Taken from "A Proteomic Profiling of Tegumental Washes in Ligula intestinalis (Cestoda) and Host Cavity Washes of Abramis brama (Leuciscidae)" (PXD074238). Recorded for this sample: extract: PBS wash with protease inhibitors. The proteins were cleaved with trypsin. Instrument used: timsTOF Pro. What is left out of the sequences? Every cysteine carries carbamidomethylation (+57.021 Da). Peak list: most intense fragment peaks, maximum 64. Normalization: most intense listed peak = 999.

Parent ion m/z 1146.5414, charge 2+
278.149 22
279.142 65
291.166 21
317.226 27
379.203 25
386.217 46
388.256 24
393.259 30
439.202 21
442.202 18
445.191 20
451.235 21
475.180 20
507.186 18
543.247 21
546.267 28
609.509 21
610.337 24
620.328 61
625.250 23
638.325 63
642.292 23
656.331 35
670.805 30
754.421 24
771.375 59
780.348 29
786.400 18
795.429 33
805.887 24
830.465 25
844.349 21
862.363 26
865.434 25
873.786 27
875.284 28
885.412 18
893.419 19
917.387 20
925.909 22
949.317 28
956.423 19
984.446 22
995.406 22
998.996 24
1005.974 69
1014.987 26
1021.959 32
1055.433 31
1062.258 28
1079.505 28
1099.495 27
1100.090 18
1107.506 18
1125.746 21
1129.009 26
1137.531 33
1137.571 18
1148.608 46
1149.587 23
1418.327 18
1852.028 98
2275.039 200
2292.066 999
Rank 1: [Formyl]-HLYTLDGGDTINALCFSPNR
Certainty: doubtful
Neutral mass: 2291.068 Da
Fragment matches: 279.142 b2, 386.217 y3, 442.202 b3, 543.247 b4, 638.325 b5-H2O, 656.331 b5, 771.375 b6, 780.348 y6, 885.412 b8, 893.419 y7, 1137.531 precursor-H2O 2+